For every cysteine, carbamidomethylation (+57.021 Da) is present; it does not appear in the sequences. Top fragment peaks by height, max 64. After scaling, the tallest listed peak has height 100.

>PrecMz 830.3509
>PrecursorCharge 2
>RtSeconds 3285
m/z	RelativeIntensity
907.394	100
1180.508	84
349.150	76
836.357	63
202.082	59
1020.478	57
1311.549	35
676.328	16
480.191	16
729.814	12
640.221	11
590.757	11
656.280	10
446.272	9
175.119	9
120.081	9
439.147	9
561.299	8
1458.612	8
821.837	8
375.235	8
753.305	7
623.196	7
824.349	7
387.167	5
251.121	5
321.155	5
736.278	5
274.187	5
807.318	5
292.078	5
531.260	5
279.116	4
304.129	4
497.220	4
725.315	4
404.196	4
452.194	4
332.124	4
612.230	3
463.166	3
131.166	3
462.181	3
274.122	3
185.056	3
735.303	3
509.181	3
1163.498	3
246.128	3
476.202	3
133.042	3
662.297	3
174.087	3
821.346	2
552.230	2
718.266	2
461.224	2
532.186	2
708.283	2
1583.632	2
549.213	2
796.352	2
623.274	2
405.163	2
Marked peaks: imm(F) = 120.081; imm(C(cam)) = 133.042; a2 = 174.087; y1 = 175.119; b2-NH3 = 185.056; b2 = 202.082; internal CL-CO = 246.128; internal FM-CO = 251.121; internal CL = 274.122; y2 = 274.187; internal FM = 279.116; internal MC = 292.078; a3 = 321.155; b3-NH3 = 332.124; b3 = 349.150; y3 = 375.235; internal MCL = 405.163; internal FMC = 439.147; y4 = 446.272; a4 = 452.194; b4-H2O = 462.181; b4-NH3 = 463.166; internal MCLA = 476.202; b4 = 480.191; internal FMCL = 552.230; y5 = 561.299; y10++ = 590.757; a5 = 612.230; b5-NH3 = 623.196; b5 = 640.221; y11++ = 656.280; y6 = 676.328; a6 = 725.315; y12++ = 729.814; b6-NH3 = 736.278; b6 = 753.305; a7 = 796.352; b7-NH3 = 807.318; precursor-H2O++ = 821.346; precursor-NH3++ = 821.837; b7 = 824.349; y7 = 836.357; y8 = 907.394; y9 = 1020.478; y10 = 1180.508; y11 = 1311.549; y12 = 1458.612
Candidates: {"SNFMCLACDDATVR": 0.99}
Calculated monoisotopic mass: 1658.6851 Da; Mass error: +1.3 ppm; Explained intensity: 93%; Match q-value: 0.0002; Protein match: Pre-mRNA-splicing factor prp12 (prp12, Q9UTT2); Residues: 630-643; Protein's organism: Schizosaccharomyces pombe

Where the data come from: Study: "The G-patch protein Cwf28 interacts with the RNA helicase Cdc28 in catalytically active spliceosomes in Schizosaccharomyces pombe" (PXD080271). Organism: Schizosaccharomyces pombe. Recorded for this sample: strain: h- cwf28-TAP::KanMX4; genotype: Cwf28 C-terminally TAP-tagged; material: tandem affinity purification eluate from cells; treatment: bait: Cwf28-TAP; medium: YE + 5S, 32 °C; extract: tandem affinity purification, tryptic digest. Proteins were subjected to digestion with trypsin. These are HCD spectra acquired on LTQ Orbitrap Elite.